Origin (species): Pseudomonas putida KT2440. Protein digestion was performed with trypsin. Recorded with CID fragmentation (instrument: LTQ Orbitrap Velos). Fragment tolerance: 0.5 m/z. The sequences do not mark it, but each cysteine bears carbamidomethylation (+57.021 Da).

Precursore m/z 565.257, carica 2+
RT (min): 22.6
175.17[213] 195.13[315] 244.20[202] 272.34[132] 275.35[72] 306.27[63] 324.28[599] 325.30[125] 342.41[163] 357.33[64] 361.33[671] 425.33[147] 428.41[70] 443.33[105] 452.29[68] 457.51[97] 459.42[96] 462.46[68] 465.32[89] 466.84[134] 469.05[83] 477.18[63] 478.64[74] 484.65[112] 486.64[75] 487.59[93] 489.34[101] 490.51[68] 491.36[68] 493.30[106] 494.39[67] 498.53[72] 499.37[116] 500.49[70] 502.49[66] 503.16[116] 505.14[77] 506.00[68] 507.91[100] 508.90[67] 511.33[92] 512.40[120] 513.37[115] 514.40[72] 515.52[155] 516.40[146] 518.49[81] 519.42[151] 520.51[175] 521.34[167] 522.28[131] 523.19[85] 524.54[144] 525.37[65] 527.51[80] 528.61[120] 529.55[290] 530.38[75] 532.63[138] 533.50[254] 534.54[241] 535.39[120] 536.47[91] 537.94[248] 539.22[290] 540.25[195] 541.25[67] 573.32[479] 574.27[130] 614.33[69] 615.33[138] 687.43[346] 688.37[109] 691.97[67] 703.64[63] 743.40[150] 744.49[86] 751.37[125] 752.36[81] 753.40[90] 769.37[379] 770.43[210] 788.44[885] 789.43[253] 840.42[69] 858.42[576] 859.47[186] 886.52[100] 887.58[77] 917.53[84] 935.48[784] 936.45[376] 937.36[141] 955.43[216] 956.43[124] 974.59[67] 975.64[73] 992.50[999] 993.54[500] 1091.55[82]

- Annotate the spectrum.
  175.17 (y1); 361.33 (y3); 573.32 (y5); 687.43 (y6); 788.44 (y7); 935.48 (y8); 992.50 (y9); 195.13 (b2); 443.33 (b4); 769.37 (b7); 840.42 (b8); 955.43 (b9); 974.59 (y9-H2O); 324.28 (b3-H2O); 425.33 (b4-H2O); 539.22 (b5-H2O); 751.37 (b7-H2O); 574.27 (y5 13C); 688.37 (y6 13C); 789.43 (y7 13C); 936.45 (y8 13C); 956.43 (b9 13C); 993.54 (y9 13C)

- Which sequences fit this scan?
  - HGFTNPDADR - 90%

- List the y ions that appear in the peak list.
  y1, y3, y5, y6, y7, y8 and y9.

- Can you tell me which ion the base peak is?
  m/z 992.50 is assigned as y9, that is, the last 9 residues (GFTNPDADR), charge 1+.